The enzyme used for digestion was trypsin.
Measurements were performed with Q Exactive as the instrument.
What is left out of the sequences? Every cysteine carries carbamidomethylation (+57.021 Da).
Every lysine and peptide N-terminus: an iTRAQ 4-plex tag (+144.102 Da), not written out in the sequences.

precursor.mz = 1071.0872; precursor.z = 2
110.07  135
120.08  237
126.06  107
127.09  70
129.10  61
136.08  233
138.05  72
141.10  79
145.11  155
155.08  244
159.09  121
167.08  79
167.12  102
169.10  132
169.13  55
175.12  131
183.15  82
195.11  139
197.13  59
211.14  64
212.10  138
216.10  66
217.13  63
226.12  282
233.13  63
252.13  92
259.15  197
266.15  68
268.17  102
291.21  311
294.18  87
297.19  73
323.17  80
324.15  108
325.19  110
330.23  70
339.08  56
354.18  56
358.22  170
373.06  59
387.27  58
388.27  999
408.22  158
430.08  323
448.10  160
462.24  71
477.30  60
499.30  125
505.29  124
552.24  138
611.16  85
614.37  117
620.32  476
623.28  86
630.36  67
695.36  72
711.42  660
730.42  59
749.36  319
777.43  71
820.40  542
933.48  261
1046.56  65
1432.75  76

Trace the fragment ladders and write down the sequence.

A neutral mass of 2140.160 Da follows from the precursor at m/z 1071.0872 with charge 2+.

y series, read from the C-terminus, starting from water plus a proton (19.018):
y1 291.21: +272.19 = K(+144.10)
y2 388.27: +97.06 = P
y4 614.37: +226.10 = perhaps E + P (order unknown)
y5 711.42: +97.05 = P
Last y ion to whole peptide (MH+): 1429.75 = an unresolved gap

From a start of one proton (1.007), the b ions read from the N-terminal end:
b1 259.15: +258.14 = N with the terminal +144.10
b2 358.22: +99.07 = V
b3 505.29: +147.07 = F
b4 620.32: +115.03 = D
b5 749.36: +129.04 = E
b6 820.40: +71.04 = A
b7 933.48: +113.08 = L/I
b8 1046.56: +113.08 = L/I

Across the two ladders, b 1046.56 to the complement of y 711.42: 384.19 = an unresolved gap

That gives NVFDEALL{384.19}P{226.10}PK; these steps do not settle the rest. Any L could be I.

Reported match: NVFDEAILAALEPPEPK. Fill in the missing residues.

384.19: AALE, 384.201 by calculation
226.10: PE, 226.095 by calculation
The peptide's calculated mass is 2140.166 Da.

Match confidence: 0.99
Peak identities: y2 at 388.27, y5 at 711.42, b6 at 820.40, b4 at 620.32, b5 at 749.36, y1 at 291.21, b7 at 933.48, immonium F at 120.08, b1 at 259.15, b2 at 358.22, intact tag at 145.11, int(PP) at 195.11, y3-H2O at 499.30, b3 at 505.29, y4 at 614.37, int(EPP) at 324.15, int(PP-CO) at 167.12, a2 at 330.23, b8 at 1046.56, a3 at 477.30